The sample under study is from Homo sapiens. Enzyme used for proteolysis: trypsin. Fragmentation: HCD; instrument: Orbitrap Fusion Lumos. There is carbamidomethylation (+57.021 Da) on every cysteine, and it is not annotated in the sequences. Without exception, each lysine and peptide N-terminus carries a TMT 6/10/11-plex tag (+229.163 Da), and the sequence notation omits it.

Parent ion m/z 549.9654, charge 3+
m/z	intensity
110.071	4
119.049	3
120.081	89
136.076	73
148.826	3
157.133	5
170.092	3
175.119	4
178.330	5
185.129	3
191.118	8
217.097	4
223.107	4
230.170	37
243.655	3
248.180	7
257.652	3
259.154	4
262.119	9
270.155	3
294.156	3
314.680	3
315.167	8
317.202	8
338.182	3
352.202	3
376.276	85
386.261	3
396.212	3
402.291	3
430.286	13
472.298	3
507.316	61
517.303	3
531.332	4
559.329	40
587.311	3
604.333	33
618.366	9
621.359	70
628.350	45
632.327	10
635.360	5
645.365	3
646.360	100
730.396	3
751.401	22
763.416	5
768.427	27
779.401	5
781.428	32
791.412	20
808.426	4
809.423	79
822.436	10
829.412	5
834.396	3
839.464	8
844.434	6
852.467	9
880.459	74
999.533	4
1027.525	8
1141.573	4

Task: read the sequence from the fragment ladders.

A neutral mass of 1646.874 Da follows from the precursor at m/z 549.9654 with charge 3+.

y ladder, read from the C-terminal end, beginning with water plus a proton (19.018):
y1 376.276: +357.258 = K(+229.16)
y2 507.316: +131.040 = M
y3 621.359: +114.043 = N
y4 768.427: +147.068 = F
y5 839.464: +71.037 = A
Whole peptide (MH+) minus the last y ion: 808.42 = an open gap

Reading the b ions from the N-terminus, with a proton (1.007) as the start:
b1 317.202: +316.195 = S with the terminal +229.16
b2 430.286: +113.084 = L/I
b3 559.329: +129.043 = E
b4 646.360: +87.031 = S
b5 809.423: +163.063 = Y
b6 880.459: +71.036 = A
b7 1027.525: +147.066 = F
b8 1141.573: +114.048 = N
Gap from the last b ion to MH+ - H2O: 488.30 = a gap (could be K(+229.16) + M, in either order)

The peptide that matches is SLESYAFNMK, with a calculated mass of 1646.874 Da. These steps cannot tell L from I.

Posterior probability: 99%
Fragment matches: 120.081 immonium F | 136.076 immonium Y | 230.170 tag ion | 262.119 internal FN | 317.202 b1 | 376.276 y1 | 402.291 a2 | 430.286 b2 | 507.316 y2 | 531.332 a3 | 559.329 b3 | 604.333 y3-NH3 | 618.366 a4 | 621.359 y3 | 628.350 b4-H2O | 646.360 b4 | 751.401 y4-NH3 | 768.427 y4 | 781.428 a5 | 791.412 b5-H2O | 809.423 b5 | 822.436 y5-NH3 | 839.464 y5 | 852.467 a6 | 880.459 b6 | 999.533 a7 | 1027.525 b7 | 1141.573 b8